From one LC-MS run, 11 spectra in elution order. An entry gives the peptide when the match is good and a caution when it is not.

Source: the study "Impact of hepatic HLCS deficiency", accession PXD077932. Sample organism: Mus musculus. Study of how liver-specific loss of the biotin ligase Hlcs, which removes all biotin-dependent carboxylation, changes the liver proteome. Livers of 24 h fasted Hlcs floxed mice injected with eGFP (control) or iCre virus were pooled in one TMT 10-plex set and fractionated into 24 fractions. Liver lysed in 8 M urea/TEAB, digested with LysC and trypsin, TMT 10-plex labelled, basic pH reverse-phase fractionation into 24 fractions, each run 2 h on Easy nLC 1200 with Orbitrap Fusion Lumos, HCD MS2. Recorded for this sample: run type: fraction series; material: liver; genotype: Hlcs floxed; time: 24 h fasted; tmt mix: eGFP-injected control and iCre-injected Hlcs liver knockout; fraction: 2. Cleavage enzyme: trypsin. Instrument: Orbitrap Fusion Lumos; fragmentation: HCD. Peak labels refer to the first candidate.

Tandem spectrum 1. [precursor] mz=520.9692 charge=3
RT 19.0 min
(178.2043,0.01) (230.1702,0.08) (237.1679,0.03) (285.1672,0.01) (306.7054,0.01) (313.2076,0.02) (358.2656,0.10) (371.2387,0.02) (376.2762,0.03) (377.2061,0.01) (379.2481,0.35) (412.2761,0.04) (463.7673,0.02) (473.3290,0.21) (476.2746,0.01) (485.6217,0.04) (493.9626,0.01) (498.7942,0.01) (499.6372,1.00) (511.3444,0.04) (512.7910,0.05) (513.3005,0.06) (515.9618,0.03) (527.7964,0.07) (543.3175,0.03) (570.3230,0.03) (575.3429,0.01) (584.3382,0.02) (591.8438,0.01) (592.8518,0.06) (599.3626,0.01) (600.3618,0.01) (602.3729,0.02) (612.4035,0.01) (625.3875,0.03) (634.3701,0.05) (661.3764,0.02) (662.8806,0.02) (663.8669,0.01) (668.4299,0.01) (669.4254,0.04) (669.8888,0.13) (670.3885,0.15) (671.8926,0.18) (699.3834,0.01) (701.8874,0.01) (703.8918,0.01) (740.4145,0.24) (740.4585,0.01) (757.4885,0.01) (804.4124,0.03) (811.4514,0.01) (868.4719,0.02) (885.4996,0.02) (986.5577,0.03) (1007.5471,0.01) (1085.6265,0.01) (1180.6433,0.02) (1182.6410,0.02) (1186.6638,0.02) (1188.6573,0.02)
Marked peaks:
- y(1), 376.28
- y(2), 473.33
- y(2)++, 237.17
- y(5), 757.49
- y(5)++, 379.25
- y(7), 986.56
- y(8), 1085.63
- y(8)++, 543.32
- y(9)++, 592.85
- b(1), 377.21
- b(2), 476.27
- b(3), 575.34
- b(5), 804.41
- y(1)-H2O, 358.27
- y(3)-NH3, 612.40
- y(3)-NH3++, 306.71
- y(4)-NH3, 669.43
- y(5)-NH3, 740.46
- y(9)-NH3++, 584.34
- b(2)-CH4SO, 412.28
- b(3)-CH4SO, 511.34
- b(4)-CH4SO, 625.39
- b(5)-CH4SO, 740.41
- b(6)-CH4SO, 811.45
- b(7)-CH4SO, 868.47
- p-CH4SO+++, 499.64
- int(AGR), 285.17
- cleaved tag, 230.17
Top hit: [TMT6plex]-M[Oxidation]VVNDAGRPK[TMT6plex] (confidence 0.99)
Molecular formula: C61[13C]8H119N17[15N]2O19S | Mass error: -0.1 ppm | Bonds covered: 6 of 9 | Neutral mass: 1559.886 Da

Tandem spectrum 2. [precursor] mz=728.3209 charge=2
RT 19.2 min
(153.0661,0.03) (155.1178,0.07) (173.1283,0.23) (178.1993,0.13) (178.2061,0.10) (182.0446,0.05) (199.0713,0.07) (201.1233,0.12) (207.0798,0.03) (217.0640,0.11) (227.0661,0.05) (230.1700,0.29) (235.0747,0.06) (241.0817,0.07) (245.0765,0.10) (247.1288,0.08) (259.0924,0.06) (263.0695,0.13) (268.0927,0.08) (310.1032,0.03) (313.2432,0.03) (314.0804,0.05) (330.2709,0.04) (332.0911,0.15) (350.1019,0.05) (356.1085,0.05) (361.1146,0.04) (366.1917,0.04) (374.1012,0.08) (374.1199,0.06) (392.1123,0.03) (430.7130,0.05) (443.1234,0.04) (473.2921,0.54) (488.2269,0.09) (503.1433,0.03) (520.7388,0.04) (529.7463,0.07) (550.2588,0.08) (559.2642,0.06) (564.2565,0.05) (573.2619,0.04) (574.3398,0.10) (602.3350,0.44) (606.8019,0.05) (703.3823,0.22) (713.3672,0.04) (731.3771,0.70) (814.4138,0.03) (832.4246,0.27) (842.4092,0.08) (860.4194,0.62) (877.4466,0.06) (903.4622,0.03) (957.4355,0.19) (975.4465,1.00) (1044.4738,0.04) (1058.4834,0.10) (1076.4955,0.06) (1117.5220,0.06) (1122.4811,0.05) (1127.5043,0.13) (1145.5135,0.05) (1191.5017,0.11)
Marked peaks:
- y(2), 247.13
- b(2), 473.29
- b(3), 602.34
- b(4), 731.38
- b(5), 860.42
- b(5)++, 430.71
- b(6), 975.45
- b(6)++, 488.23
- b(7), 1122.48
- b(4)-H2O, 713.37
- b(5)-H2O, 842.41
- b(6)-H2O, 957.44
- b(7)-CH4SO, 1058.48
- b(8)-CH4SO, 1145.51
- b(8)-H2O, 1191.50
- a(1), 330.27
- a(3), 574.34
- a(4), 703.38
- a(5), 832.42
- int(SL-CO), 173.13
- int(SL), 201.12
- int(M[Oxidation]S-CO), 207.08
- int(M[Oxidation]S-H2O), 217.06
- int(DE-H2O), 227.07
- int(M[Oxidation]S), 235.07
- int(EE-H2O), 241.08
- int(DE), 245.08
- int(EE), 259.09
- int(DM[Oxidation]), 263.07
- int(DM[Oxidation]S-H2O), 332.09
- int(DM[Oxidation]S), 350.10
- int(DEE-H2O), 356.11
- int(EDM[Oxidation]-H2O), 374.10
- int(DEE), 374.12
- int(EDM[Oxidation]), 392.11
- cleaved tag, 230.17
Top hit: K[TMT6plex]DEEEDM[Oxidation]SLD (confidence 0.85)
Molecular formula: C55[13C]4H95N12[15N]O27S | Mass error: -0.9 ppm | Bonds covered: 7 of 9 | Neutral mass: 1454.627 Da

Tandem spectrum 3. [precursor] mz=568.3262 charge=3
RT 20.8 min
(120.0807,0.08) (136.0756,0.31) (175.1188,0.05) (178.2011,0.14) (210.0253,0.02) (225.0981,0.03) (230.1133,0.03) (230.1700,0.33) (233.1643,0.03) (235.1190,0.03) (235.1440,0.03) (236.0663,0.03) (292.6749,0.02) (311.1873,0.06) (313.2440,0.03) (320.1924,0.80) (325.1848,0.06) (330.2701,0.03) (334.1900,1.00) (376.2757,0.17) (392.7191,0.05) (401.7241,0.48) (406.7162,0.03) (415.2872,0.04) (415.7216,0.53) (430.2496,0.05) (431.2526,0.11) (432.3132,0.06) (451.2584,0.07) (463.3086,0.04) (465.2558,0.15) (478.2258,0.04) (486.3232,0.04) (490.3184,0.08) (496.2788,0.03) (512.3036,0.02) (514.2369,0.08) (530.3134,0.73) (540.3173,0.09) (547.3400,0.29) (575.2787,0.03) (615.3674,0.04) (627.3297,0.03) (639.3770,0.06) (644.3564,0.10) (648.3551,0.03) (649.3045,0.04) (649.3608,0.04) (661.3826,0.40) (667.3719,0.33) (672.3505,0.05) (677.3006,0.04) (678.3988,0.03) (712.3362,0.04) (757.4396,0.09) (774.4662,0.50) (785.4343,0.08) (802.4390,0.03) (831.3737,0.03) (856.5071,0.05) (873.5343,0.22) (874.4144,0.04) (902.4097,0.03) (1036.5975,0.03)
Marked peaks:
- y(1), 376.28
- y(2), 490.32
- y(3), 547.34
- y(4), 661.38
- y(5), 774.47
- y(6), 873.53
- y(7), 1036.60
- b(2), 415.29
- b(3), 530.31
- b(4), 667.37
- b(4)++, 334.19
- b(5)++, 415.72
- b(6)++, 465.26
- y(4)-NH3, 644.36
- y(5)-NH3, 757.44
- y(6)-NH3, 856.51
- b(3)-H2O, 512.30
- b(4)-H2O, 649.36
- b(4)-H2O++, 325.18
- b(5)-H2O++, 406.72
- a(1), 330.27
- a(4), 639.38
- imm Y, 136.08
- cleaved tag, 230.17
Top hit: [TMT6plex]-KGDHYVLNGNK[TMT6plex] (confidence 0.70); else K[TMT6plex]GDHYVLNGNK[TMT6plex] (confidence 0.30)
Localization is not certain.
Neutral mass: 1701.957 Da

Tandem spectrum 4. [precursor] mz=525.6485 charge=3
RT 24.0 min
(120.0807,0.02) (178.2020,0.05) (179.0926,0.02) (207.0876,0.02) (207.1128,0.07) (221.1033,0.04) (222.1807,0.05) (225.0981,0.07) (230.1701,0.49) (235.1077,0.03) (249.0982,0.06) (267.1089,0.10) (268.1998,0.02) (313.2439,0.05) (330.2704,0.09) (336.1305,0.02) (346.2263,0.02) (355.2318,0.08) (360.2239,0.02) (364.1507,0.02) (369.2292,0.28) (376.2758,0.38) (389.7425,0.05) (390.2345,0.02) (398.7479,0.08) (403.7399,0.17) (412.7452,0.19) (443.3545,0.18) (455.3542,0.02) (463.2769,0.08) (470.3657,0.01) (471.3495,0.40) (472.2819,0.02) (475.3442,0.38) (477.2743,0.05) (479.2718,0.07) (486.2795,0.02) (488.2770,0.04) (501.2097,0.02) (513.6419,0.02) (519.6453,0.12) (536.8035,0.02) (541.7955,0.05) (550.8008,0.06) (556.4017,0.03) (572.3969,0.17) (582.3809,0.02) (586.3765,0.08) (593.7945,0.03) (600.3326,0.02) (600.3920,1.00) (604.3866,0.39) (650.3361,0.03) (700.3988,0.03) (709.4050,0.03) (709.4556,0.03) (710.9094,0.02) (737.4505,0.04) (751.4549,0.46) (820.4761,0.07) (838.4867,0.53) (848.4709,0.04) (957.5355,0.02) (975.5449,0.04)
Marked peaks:
- y(1), 376.28
- y(2), 475.34
- y(3), 604.39
- y(4), 751.45
- y(5), 838.49
- y(6), 975.54
- y(6)++, 488.28
- b(2), 471.35
- b(3), 600.39
- b(4), 737.45
- b(4)++, 369.23
- b(5)++, 412.75
- b(6)++, 486.28
- b(7)++, 550.80
- b(8)++, 600.33
- y(3)-H2O, 586.38
- y(5)-H2O, 820.48
- y(6)-H2O, 957.54
- y(6)-H2O++, 479.27
- b(3)-H2O, 582.38
- b(4)-H2O++, 360.22
- b(5)-H2O++, 403.74
- b(6)-H2O++, 477.27
- b(7)-H2O++, 541.80
- a(1), 330.27
- a(2), 443.35
- a(3), 572.40
- a(4), 709.46
- p-H2O+++, 519.65
- int(HS-H2O), 207.09
- int(SF-CO), 207.11
- int(HS), 225.10
- int(SF), 235.11
- int(EH-H2O), 249.10
- int(EH), 267.11
- int(SFE), 364.15
- int(EHSF), 501.21
- imm F, 120.08
- cleaved tag, 230.17
Top hit: K[TMT6plex]IEHSFEVK[TMT6plex] (confidence 0.85); else [TMT6plex]-KIEHSFEVK[TMT6plex] (confidence 0.10)
Localization is not certain.
Molecular formula: C67[13C]8H121N15[15N]2O19 | Mass error: +0.2 ppm | Bonds covered: 7 of 8 | Neutral mass: 1573.924 Da

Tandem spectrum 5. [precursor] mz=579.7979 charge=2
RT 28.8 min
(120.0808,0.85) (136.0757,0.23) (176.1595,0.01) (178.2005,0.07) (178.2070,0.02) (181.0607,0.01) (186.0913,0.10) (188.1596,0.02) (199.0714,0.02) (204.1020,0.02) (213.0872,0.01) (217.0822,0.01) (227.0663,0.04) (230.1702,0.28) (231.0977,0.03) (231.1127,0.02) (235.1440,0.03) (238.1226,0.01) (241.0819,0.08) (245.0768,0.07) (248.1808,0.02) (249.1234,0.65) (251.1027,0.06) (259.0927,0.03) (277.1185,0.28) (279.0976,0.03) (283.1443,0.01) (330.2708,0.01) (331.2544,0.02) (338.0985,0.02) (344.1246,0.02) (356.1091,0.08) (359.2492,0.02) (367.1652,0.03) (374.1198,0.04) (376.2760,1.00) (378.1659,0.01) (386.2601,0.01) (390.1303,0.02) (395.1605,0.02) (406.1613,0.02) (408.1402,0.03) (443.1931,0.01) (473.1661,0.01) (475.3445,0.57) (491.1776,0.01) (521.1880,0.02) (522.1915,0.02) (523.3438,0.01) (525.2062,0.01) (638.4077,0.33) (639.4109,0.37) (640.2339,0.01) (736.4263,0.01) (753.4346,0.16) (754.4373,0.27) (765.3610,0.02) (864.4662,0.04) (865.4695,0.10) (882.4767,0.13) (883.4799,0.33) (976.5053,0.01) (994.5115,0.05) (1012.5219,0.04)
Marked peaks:
- y(1), 376.28
- y(2), 475.34
- y(3), 638.41
- y(4), 753.43
- y(5), 882.48
- b(2), 277.12
- b(3), 406.16
- b(4), 521.19
- y(1)-NH3, 359.25
- y(5)-H2O, 864.47
- a(2), 249.12
- a(3), 378.17
- int(ED-CO), 217.08
- int(ED-H2O), 227.07
- int(EE-CO), 231.10
- int(EE-H2O), 241.08
- int(ED), 245.08
- int(DY-CO), 251.10
- int(EE), 259.09
- int(DY), 279.10
- int(EED-H2O), 356.11
- int(EED), 374.12
- int(EDY-H2O), 390.13
- int(EDY), 408.14
- imm F, 120.08
- imm Y, 136.08
- cleaved tag, 230.17
Top hit: FEEDYVK[TMT6plex] (confidence 0.95)
Molecular formula: C51[13C]4H80N9[15N]O17 | Mass error: +0.4 ppm | Bonds covered: 5 of 6 | Neutral mass: 1157.581 Da

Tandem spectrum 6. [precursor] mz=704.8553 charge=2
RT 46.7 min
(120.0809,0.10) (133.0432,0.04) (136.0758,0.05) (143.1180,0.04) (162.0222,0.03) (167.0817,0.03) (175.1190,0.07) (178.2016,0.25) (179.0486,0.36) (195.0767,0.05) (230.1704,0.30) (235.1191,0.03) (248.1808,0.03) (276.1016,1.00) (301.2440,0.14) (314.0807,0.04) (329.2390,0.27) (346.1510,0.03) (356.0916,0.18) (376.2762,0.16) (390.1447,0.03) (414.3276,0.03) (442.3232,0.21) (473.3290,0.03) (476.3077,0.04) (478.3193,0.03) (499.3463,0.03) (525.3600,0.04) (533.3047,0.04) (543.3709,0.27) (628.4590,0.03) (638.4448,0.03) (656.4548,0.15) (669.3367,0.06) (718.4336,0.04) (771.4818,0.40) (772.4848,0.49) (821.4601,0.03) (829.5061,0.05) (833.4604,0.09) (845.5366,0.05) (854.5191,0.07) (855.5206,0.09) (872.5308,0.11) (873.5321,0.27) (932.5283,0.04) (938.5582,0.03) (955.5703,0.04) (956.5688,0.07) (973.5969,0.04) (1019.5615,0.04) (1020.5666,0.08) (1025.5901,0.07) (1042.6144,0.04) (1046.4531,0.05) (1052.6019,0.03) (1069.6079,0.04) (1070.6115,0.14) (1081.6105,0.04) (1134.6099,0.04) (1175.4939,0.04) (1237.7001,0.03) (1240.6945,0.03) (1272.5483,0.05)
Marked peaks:
- y(1), 179.05
- y(2), 276.10
- y(3), 390.14
- b(1), 329.24
- b(2), 442.32
- b(3), 543.37
- b(4), 656.45
- b(5), 771.48
- b(6), 872.53
- b(7), 1019.56
- b(3)-H2O, 525.36
- b(4)-H2O, 638.44
- b(6)-H2O, 854.52
- b(7)-CH4SO, 955.57
- b(8)-CH4SO, 1069.61
- a(1), 301.24
- a(2), 414.33
- a(4), 628.46
- imm C(cam), 133.04
- cleaved tag, 230.17
Top hit: [TMT6plex]-VLTLDTM[Oxidation]NPC[Carbamidomethyl] (confidence 0.99)
Molecular formula: C56[13C]4H102N13[15N]O20S2 | Mass error: +1.4 ppm | Bonds covered: 9 of 9 | Neutral mass: 1407.696 Da

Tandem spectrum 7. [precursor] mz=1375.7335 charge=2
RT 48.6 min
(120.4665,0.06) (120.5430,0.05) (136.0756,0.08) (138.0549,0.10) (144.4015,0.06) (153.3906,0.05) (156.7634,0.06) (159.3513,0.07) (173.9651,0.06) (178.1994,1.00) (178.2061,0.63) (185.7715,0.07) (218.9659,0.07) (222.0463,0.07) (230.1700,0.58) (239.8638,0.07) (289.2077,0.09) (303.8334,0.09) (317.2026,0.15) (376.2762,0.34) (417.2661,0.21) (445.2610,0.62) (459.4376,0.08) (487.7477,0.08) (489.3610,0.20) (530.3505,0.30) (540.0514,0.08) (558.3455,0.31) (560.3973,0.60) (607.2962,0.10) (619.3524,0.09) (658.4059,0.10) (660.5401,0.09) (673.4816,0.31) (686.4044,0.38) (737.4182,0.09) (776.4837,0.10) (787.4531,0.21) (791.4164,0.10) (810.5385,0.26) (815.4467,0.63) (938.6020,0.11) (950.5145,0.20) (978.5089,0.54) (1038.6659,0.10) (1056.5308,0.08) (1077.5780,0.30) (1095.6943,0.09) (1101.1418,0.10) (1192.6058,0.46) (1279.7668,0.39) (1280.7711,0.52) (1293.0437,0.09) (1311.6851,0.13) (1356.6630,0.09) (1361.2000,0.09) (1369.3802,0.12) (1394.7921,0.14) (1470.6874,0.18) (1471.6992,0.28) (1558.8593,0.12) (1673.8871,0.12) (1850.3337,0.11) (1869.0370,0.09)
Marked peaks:
- y(1), 376.28
- y(2), 489.36
- y(3), 560.40
- y(4), 673.48
- y(5), 810.54
- y(6), 938.60
- y(11), 1279.77
- y(12), 1394.79
- b(1), 317.20
- b(2), 445.26
- b(3), 558.35
- b(4), 686.40
- b(5), 815.45
- b(6), 978.51
- b(7), 1077.58
- b(8), 1192.61
- b(10), 1470.69
- a(1), 289.21
- a(2), 417.27
- a(3), 530.35
- a(4), 658.41
- a(5), 787.45
- a(6), 950.51
- imm Y, 136.08
- cleaved tag, 230.17
- y(11) M+1, 1280.77
- b(10) M+1, 1471.70
Top hit: [TMT6plex]-SQIQEYVDYN[Deamidated]GGAGVQHIALK[TMT6plex] with an M+1 precursor (confidence 0.90)
Molecular formula: C117[13C]8H195N29[15N]2O38 | Bonds covered: 16 of 20 | Neutral mass: 2749.452 Da (M+1 peak)

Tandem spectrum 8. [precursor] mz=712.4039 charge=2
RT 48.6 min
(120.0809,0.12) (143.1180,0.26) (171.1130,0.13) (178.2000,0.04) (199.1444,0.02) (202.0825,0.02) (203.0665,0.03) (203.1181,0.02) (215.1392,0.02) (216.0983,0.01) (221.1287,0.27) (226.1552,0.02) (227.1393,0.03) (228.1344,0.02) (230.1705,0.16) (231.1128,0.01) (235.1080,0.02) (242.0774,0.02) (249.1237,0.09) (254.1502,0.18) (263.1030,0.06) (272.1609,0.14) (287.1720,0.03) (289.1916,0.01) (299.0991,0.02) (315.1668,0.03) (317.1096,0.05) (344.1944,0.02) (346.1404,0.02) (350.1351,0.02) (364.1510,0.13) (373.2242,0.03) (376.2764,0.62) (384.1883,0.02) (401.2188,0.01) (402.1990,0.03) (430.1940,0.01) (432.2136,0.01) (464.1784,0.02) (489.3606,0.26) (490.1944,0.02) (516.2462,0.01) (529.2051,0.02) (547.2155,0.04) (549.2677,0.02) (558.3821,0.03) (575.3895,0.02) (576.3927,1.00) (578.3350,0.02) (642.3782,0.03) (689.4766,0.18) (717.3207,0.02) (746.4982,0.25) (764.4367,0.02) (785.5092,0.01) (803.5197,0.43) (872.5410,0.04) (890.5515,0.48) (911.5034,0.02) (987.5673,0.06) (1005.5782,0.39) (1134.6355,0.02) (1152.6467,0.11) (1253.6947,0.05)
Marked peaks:
- y(1), 376.28
- y(2), 489.36
- y(3), 576.39
- y(4), 689.48
- y(5), 746.50
- y(6), 803.52
- y(7), 890.55
- y(8), 1005.58
- y(9), 1152.65
- y(10), 1253.69
- b(2), 171.11
- b(3), 272.16
- y(3)-H2O, 558.38
- y(6)-H2O, 785.51
- y(7)-H2O, 872.54
- y(8)-H2O, 987.57
- y(9)-H2O, 1134.64
- b(3)-H2O, 254.15
- b(4)-H2O, 401.22
- b(5)-H2O, 516.25
- b(8)-H2O, 717.32
- a(2), 143.12
- int(SGG), 202.08
- int(DS), 203.07
- int(IT), 215.14
- int(TF-CO), 221.13
- int(GGI), 228.13
- int(TF-H2O), 231.11
- int(FD-CO), 235.11
- int(TF), 249.12
- int(FD), 263.10
- int(SGGI), 315.17
- int(DSGG), 317.11
- int(TFD-H2O), 346.14
- int(FDS), 350.14
- int(TFD), 364.15
- imm F, 120.08
- cleaved tag, 230.17
Top hit: GITFDSGGISIK[TMT6plex] (confidence 0.99)
Molecular formula: C61[13C]4H107N14[15N]O20 | Mass error: +0.8 ppm | Bonds covered: 10 of 11 | Neutral mass: 1422.793 Da

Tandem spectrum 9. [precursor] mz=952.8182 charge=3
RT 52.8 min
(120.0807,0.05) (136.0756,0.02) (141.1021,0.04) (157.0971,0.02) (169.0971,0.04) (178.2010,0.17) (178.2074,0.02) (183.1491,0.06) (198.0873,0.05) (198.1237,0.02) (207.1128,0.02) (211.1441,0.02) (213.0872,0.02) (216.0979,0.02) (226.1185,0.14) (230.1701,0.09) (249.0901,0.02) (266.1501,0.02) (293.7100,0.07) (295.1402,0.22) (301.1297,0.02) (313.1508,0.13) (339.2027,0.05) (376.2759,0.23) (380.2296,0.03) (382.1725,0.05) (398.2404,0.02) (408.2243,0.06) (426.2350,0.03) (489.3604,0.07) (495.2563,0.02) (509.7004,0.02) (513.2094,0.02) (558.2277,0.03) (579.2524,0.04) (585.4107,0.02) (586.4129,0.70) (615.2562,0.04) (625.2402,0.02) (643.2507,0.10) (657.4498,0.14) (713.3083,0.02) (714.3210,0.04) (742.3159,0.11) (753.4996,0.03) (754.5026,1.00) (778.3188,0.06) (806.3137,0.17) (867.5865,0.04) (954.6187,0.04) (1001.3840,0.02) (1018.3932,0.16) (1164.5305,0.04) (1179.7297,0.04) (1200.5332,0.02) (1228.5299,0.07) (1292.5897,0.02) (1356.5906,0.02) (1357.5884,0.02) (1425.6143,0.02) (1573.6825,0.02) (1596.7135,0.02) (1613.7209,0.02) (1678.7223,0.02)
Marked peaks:
- y(1), 376.28
- y(2), 489.36
- y(3), 586.41
- y(3)++, 293.71
- y(4), 657.45
- y(5), 754.50
- y(6), 867.59
- y(7), 954.62
- y(9), 1179.73
- b(2), 249.09
- b(5), 643.25
- b(6), 806.31
- b(8), 1018.39
- b(8)++, 509.70
- b(9)++, 558.23
- b(10), 1228.53
- b(11), 1356.59
- b(5)-CH4SO, 579.25
- b(5)-H2O, 625.24
- b(6)-CH4SO, 742.32
- b(10)-CH4SO, 1164.53
- b(11)-CH4SO, 1292.59
- b(12)-H2O, 1425.61
- b(12)-H2O++, 713.31
- b(14)-CH4SO, 1613.72
- a(5), 615.26
- a(6), 778.32
- a(10), 1200.53
- int(PA-CO), 141.10
- int(PA), 169.10
- int(PI-CO), 183.15
- int(QS-H2O), 198.09
- int(PQ-CO), 198.12
- int(PI), 211.14
- int(PD), 213.09
- int(QS), 216.10
- int(PQ), 226.12
- int(PAP), 266.15
- int(SPQ-H2O), 295.14
- int(HY), 301.13
- int(SPQ), 313.15
- int(PIQ), 339.20
- int(PIQS), 426.24
- int(HYPD), 513.21
- imm F, 120.08
- imm Y, 136.08
- cleaved tag, 230.17
- b(11) M+1, 1357.59
Top hit: M[Oxidation]TEQHYPDPIQSFSPQSIPAPLK[TMT6plex] (confidence 0.99)
Molecular formula: C126[13C]4H199N30[15N]O39S | Mass error: -1.4 ppm | Bonds covered: 15 of 22 | Neutral mass: 2855.433 Da

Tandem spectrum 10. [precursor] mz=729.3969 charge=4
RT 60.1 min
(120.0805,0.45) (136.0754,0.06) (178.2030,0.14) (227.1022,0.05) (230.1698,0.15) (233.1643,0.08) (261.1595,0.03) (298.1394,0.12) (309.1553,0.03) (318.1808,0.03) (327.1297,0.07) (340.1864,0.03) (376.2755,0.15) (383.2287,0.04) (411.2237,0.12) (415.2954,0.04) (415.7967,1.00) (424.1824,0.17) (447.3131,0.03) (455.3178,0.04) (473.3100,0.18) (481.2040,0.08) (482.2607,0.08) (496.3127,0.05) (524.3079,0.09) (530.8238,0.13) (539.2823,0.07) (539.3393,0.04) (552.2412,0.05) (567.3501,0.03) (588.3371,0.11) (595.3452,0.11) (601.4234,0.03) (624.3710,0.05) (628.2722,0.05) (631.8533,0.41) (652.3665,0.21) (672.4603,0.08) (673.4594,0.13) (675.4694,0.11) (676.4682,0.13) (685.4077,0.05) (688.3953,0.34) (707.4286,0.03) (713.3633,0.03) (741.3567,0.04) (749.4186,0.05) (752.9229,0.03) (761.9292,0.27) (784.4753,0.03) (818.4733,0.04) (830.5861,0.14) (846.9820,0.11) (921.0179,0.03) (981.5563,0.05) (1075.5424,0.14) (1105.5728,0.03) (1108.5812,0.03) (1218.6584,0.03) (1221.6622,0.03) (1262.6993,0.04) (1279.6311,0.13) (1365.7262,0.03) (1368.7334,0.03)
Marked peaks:
- y(1), 376.28
- y(3), 830.59
- y(3)++, 415.80
- y(4)++, 473.31
- y(5)++, 530.82
- y(6)++, 588.34
- y(7), 1262.70
- y(7)++, 631.85
- y(8)++, 688.40
- y(9)++, 761.93
- y(10)++, 818.47
- y(11)++, 846.98
- b(3), 340.19
- b(4), 411.22
- b(5), 524.31
- b(6), 595.35
- b(7), 652.37
- b(8), 749.42
- b(11), 1075.54
- b(13), 1279.63
- y(9)-H2O++, 752.92
- a(4), 383.23
- a(5), 496.31
- a(6), 567.35
- a(7), 624.37
- int(PE), 227.10
- int(LF-CO), 233.16
- int(LF), 261.16
- int(PEA), 298.14
- int(PPN), 309.16
- int(FGL), 318.18
- int(PND), 327.13
- int(PPND), 424.18
- int(PK[TMT6plex]), 455.32
- int(PEALA), 482.26
- int(PEALAG), 539.28
- int(PPNDFG), 628.27
- imm F, 120.08
- cleaved tag, 230.17
Top hit: IPEALAGPPNDFGLFLSDDDPK[TMT6plex]K[TMT6plex] (confidence 0.99)
Molecular formula: C128[13C]8H210N28[15N]2O40 | Mass error: +1.9 ppm | Bonds covered: 17 of 22 | Neutral mass: 2913.558 Da

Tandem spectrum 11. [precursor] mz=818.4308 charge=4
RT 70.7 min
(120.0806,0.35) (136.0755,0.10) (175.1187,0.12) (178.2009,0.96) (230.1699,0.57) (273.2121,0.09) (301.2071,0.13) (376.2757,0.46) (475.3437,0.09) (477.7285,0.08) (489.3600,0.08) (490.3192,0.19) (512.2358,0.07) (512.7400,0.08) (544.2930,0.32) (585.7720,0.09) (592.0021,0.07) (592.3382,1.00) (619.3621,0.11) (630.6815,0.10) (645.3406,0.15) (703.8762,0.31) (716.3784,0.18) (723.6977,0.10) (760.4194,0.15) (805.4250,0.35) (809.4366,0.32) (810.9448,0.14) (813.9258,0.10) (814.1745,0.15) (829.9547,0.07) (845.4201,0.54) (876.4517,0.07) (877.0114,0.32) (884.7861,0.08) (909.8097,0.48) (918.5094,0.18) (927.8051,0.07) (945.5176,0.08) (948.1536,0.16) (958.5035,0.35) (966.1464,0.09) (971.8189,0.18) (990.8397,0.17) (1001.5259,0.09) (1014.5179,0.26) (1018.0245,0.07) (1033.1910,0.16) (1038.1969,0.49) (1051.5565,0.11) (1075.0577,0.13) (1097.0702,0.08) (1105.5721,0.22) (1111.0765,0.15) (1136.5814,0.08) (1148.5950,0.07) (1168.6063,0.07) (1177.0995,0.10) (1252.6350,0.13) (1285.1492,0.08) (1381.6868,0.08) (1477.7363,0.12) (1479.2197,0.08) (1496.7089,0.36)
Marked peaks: none made
Top hit: unknown
Neutral mass: 3269.694 Da